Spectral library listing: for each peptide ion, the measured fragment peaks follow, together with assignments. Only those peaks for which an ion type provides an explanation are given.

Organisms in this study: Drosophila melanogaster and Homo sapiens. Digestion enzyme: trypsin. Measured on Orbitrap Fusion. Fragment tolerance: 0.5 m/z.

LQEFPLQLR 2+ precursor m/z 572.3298
> 120.06 96 immonium F
> 175.11 80 y1
> 242.18 67 b2
> 270.16 59 y2-18
> 371.12 32 b3
> 626.26 89 y5
> 773.37 49 y6
> 902.38 100 y7
ID confidence: fairly confident, 95%

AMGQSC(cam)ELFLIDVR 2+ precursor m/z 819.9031
> 120.12 8 immonium F
> 175.07 48 y1 or a2
> 203.11 28 b2
> 256.07 4 y2-18
> 257.06 5 y2-17
> 260.07 5 b3
> 274.18 100 y2
> 360.10 4 a4
> 372.16 4 y3-17
> 388.14 8 b4
> 389.16 44 y3
> 390.18 11 y3 M+1
> 475.17 6 b5
> 502.26 26 y4
> 503.23 7 y4 M+1
> 615.30 33 y5
> 616.25 15 y5 M+1
> 681.46 8 y11-18^2
> 762.35 45 y6
> 763.34 25 y6 M+1
> 811.02 4 parent-18^2
> 875.42 30 y7
> 876.40 19 y7 M+1
> 877.31 7 b8
> 1004.48 22 y8
> 1005.45 15 y8 M+1
> 1164.52 21 y9
> 1165.50 17 y9 M+1
> 1251.52 24 y10
> 1252.52 22 y10 M+1
ID confidence: confident, 99%

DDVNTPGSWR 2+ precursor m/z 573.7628
> 159.08 8 immonium W
> 175.13 17 y1
> 203.11 10 a2
> 213.13 9 b2-18
> 231.11 29 b2
> 330.17 11 b3
> 343.28 13 y2-18 or y6-18^2
> 352.25 6 y6^2
> 361.20 6 y2
> 505.28 10 y4
> 545.25 14 b5
> 585.21 8 y5-17
> 602.24 100 y5
> 603.22 26 y5 M+1
> 703.33 29 y6
> 704.27 10 y6 M+1
> 817.29 54 y7
> 818.25 21 y7 M+1
> 916.36 6 y8
ID confidence: confident, 99%